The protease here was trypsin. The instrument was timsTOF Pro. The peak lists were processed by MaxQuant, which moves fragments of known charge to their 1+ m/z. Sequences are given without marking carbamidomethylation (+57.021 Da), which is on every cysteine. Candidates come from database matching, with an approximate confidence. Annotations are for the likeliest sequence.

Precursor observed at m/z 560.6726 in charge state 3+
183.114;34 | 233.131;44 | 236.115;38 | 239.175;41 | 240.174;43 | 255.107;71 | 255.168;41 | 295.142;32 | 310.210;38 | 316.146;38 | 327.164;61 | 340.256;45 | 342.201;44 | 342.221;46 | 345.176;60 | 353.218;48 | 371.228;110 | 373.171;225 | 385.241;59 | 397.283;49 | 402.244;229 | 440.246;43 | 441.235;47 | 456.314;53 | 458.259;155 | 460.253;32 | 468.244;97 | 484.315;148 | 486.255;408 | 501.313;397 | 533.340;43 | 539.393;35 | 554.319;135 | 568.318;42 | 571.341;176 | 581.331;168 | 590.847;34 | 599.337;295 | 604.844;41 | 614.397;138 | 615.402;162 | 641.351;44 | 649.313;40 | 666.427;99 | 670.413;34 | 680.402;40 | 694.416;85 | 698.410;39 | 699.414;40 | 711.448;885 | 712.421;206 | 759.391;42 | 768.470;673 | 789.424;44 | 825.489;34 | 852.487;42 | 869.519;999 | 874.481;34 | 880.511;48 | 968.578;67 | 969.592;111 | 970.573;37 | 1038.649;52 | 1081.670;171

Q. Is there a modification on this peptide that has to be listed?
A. No, none to report.

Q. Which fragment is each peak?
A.
402.244,y3 +INR
501.313,y4 +V
614.397,y5 +L
711.448,y6 +P
768.470,y7 +G
869.519,y8 +T
968.578,y9 +V
1081.670,y10 +L
316.146,b3 +LDS
373.171,b4 +G
486.255,b5 +L
599.337,b6 +L
712.421,b7 +L
852.487,y8-NH3
468.244,b5-H2O
581.331,b6-H2O
694.416,b7-H2O
345.176,a4
458.259,a5
571.341,a6
310.210,internal PLV
340.256,internal LLL
371.228,internal SGLL

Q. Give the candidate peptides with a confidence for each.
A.
- LDSGLLLVTGPLVINR (99%)

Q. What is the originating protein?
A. Large ribosomal subunit protein eL6 (Rpl6, P47911), residues 176 to 191.

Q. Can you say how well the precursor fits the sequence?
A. Calculated m/z: 560.6733; error: -1.3 ppm.

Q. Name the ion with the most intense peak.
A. For m/z 869.519, the assignment is y8: the last 8 residues (TGPLVINR), charge 1+.

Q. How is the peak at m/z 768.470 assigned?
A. The identity of the m/z 768.470 peak is y7: the last 7 residues (GPLVINR), charge 1+.